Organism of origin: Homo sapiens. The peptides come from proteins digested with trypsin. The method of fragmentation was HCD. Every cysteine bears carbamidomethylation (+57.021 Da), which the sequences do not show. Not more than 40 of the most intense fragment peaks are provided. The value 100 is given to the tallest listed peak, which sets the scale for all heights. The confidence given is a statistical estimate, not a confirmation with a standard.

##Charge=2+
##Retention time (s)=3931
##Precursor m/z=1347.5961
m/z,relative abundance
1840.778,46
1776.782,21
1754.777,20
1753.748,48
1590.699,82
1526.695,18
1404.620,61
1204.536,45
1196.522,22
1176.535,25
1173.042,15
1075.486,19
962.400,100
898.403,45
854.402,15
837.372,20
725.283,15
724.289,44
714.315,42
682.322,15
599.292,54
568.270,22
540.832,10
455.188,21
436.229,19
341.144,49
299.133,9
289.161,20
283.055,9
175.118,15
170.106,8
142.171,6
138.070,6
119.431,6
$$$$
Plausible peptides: {"TANPENNLSYWNNTITM[Oxidation]DYFNR": 0.99}
Calculated mass: 2693.1816 Da | Intensity explained: 86% | Taxon: Homo sapiens | Order not shown by the fragments: T1-N3, P4-L8, W11-N12, T16-M17
Peaks accounted for: 175.118: y1, 289.161: y2, 341.144: int NPE, 436.229: y3, 455.188: int NPEN, 568.270: int PENNL, 599.292: y4, 714.315: y5, 724.289: b7-NH3, 837.372: b8-NH3, 854.402: b8, 898.403: y7-CH4SO, 962.400: y7, 1075.486: y8, 1176.535: y9, 1204.536: y19(2+), 1404.620: b12, 1526.695: y12-CH4SO, 1590.699: y12, 1753.748: y13, 1776.782: y14-CH4SO, 1840.778: y14